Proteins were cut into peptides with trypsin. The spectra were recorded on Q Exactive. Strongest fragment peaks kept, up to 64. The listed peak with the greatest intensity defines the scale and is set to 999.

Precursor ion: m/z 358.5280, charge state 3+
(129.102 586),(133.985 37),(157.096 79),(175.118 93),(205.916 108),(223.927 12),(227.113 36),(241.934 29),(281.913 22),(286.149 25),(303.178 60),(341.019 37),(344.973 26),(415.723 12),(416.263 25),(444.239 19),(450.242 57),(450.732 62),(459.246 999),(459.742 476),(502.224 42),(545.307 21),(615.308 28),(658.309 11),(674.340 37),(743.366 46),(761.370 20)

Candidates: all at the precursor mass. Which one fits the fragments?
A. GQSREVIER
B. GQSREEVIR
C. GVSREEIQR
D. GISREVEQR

C, which is GVSREEIQR. Matched b and y ions per candidate: 1 for A, 1 for B, 9 for C and 2 for D.

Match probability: 99%
Annotation:
| m/z | ion |
|---|---|
| 175.118 | y(1) +R |
| 303.178 | y(2) +Q |
| 416.263 | y(3) +I |
| 545.307 | y(4) +E |
| 674.340 | y(5) +E |
| 415.723 | y(6)++ +R |
| 459.246 | y(7)++ +S |
| 157.096 | b(2) +GV |
| 658.309 | b(6) |
| 286.149 | y(2)-NH3 |
| 450.242 | y(7)-H2O++ |
| 450.732 | y(7)-NH3++ |
| 129.102 | a(2) |
| 502.224 | internal SREE |